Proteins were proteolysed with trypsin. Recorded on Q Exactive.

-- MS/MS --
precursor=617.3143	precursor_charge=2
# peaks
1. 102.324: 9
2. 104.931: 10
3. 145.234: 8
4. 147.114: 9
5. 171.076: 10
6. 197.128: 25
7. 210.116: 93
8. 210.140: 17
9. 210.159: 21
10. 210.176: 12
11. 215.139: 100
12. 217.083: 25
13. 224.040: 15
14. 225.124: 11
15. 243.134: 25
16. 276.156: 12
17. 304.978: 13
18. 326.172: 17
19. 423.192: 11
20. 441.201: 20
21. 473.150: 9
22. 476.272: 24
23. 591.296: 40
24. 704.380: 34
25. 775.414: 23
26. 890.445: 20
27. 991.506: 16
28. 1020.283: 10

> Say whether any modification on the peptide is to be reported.
The answer is no.

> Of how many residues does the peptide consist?
Its length is 11 residues.

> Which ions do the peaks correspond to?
[(147.114, "y1 +K"), (276.156, "y2 +E"), (476.272, "y4 +SL"), (591.296, "y5 +D"), (704.380, "y6 +I"), (775.414, "y7 +A"), (890.445, "y8 +D"), (991.506, "y9 +T"), (243.134, "b2 +EL"), (225.124, "b2-H2O"), (326.172, "b3-H2O"), (441.201, "b4-H2O"), (215.139, "a2"), (217.083, "int(TD)")]

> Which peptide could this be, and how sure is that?
ELTDAIDSLEK (confidence 99%)

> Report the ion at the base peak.
The ion at m/z 215.139 is a2, corresponding to the first 2 residues (EL), charge 1+, minus CO.

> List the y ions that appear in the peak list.
y1, y2, y4, y5, y6, y7, y8 and y9.

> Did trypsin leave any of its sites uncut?
No missed cleavages.